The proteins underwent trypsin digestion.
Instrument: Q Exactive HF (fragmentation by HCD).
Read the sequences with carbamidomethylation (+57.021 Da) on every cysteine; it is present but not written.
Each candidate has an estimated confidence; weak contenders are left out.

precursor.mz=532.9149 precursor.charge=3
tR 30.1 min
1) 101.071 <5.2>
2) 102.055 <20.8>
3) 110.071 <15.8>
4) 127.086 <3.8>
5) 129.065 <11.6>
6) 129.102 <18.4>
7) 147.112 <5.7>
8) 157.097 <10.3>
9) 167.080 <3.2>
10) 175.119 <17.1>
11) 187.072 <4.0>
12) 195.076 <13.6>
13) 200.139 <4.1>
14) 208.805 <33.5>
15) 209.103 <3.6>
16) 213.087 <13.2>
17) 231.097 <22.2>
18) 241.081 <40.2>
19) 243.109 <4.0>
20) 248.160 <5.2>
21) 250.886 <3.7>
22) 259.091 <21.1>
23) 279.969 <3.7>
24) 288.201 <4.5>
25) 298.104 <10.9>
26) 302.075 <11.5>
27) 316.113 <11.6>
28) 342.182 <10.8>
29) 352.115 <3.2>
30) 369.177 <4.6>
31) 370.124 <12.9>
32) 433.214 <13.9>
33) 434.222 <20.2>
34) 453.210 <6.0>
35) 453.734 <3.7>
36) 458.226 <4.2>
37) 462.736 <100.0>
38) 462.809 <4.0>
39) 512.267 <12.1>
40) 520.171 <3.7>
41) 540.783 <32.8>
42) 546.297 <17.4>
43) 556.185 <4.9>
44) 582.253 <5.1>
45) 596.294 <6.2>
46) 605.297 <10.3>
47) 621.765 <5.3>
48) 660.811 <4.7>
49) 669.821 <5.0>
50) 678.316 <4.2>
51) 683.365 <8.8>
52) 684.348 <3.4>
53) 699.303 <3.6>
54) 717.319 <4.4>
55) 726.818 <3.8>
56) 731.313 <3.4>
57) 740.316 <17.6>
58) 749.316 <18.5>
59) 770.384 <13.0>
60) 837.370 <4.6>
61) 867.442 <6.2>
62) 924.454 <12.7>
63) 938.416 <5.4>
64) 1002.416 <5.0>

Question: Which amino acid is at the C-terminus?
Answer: Arginine, written R.

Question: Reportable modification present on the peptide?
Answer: None to report.

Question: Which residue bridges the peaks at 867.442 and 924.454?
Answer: The gap equals 57.012 and corresponds to glycine (G), which has a residue mass of 57.021.

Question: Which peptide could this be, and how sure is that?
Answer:
1) EEEEGVGPSHLNGSR - near certain, 99%

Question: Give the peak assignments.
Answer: 102.055: a_1, 110.071: imm. H, 129.102: internal GV-CO, 157.097: internal GV, 175.119: y_1, 187.072: internal EG, 231.097: a_2, 241.081: b_2-H2O, 259.091: b_2, 298.104: internal EEG-H2O, 316.113: internal EEG, 342.182: y_6^2+, 370.124: b_3-H2O, 433.214: y_4, 434.222: y_8^2+, 453.734: y_9-H2O^2+, 462.736: y_9^2+, 512.267: y_10^2+, 540.783: y_11^2+, 546.297: y_5, 556.185: b_5-H2O, 596.294: y_12-H2O^2+, 605.297: y_12^2+, 660.811: y_13-H2O^2+, 669.821: y_13^2+, 683.365: y_6, 770.384: y_7, 867.442: y_8, 924.454: y_9

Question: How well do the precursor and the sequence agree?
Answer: The theoretical value, m/z 532.9131, yields a relative error of +3.3 ppm.